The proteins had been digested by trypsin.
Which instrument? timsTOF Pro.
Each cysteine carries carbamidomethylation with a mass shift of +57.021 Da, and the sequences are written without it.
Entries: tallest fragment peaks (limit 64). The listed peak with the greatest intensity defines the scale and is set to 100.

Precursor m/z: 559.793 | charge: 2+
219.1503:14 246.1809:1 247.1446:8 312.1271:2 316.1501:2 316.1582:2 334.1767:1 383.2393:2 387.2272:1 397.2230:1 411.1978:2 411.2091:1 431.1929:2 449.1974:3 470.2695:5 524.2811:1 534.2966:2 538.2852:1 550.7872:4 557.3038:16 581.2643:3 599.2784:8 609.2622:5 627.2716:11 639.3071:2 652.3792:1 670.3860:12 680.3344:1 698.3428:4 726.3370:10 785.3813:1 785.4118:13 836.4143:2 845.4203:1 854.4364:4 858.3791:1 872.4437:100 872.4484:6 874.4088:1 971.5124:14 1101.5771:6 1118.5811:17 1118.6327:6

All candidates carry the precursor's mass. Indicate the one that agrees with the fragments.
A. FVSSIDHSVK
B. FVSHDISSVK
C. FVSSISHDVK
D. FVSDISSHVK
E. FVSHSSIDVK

It's D: FVSDISSHVK.

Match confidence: 99%
Identified fragments: 219.1503 -> a2; 246.1809 -> y2; 247.1446 -> b2; 312.1271 -> SSH internal; 316.1501 -> SDI internal; 334.1767 -> b3; 383.2393 -> y3; 411.1978 -> SSHV internal; 431.1929 -> b4-H2O; 449.1974 -> b4; 470.2695 -> y4; 550.7872 -> prec-H2O++; 557.3038 -> y5; 652.3792 -> y6-H2O; 670.3860 -> y6; 785.4118 -> y7; 854.4364 -> y8-H2O; 872.4484 -> y8; 971.5124 -> y9; 1118.5811 -> prec